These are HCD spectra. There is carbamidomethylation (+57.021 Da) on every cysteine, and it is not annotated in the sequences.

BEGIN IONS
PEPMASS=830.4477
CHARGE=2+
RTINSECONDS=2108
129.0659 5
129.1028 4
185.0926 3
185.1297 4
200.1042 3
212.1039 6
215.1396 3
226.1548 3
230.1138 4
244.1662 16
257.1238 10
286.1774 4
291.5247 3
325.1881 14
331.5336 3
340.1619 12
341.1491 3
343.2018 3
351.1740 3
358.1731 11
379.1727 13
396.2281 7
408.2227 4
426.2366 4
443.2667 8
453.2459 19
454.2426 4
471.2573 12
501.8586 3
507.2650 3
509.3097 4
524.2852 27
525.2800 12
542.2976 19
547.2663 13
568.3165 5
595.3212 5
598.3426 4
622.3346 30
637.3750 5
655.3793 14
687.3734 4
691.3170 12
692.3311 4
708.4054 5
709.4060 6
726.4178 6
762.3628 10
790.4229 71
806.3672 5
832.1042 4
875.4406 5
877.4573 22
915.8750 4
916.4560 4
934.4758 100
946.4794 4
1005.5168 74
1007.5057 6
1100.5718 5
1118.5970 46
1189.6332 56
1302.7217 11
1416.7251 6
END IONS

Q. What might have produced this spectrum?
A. GAQTLALAGSPAPSGHPK
Conf.: confident

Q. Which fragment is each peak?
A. 934.4758 [y10], 1005.5168 [y11], 790.4229 [y8], 1189.6332 [y13], 1118.5970 [y12], 622.3346 [y6], 524.2852 [b6-H2O], 877.4573 [y9], 542.2976 [b6], 453.2459 [b5-H2O], 244.1662 [y2], 655.3793 [b7], 547.2663 [int PAPSGH], 379.1727 [int PSGH], 471.2573 [b5], 525.2800 [y5], 340.1619 [b4-H2O], 358.1731 [b4], 1302.7217 [y14], 257.1238 [b3], 212.1039 [int QT-H2O], 1416.7251 [b16], 726.4178 [b8], 708.4054 [b8-H2O], 637.3750 [b7-H2O], 129.0659 [b2], 595.3212 [y13^2], 129.1028 [y1-H2O], 286.1774 [int TLA], 230.1138 [int QT], 185.1297 [int LA], 185.0926 [int SP], 507.2650 [y5-H2O], 200.1042 [int AQ], 341.1491 [b4-NH3], 215.1396 [int TL], 226.1548 [y2-H2O]

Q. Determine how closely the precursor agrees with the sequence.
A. Error +4.1 ppm vs. calculated m/z 830.4443.

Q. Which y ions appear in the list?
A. y2, y5, y6, y8, y9, y10, y11, y12, y13 and y14.

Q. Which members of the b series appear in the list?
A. b2, b3, b4, b5, b6, b7, b8 and b16.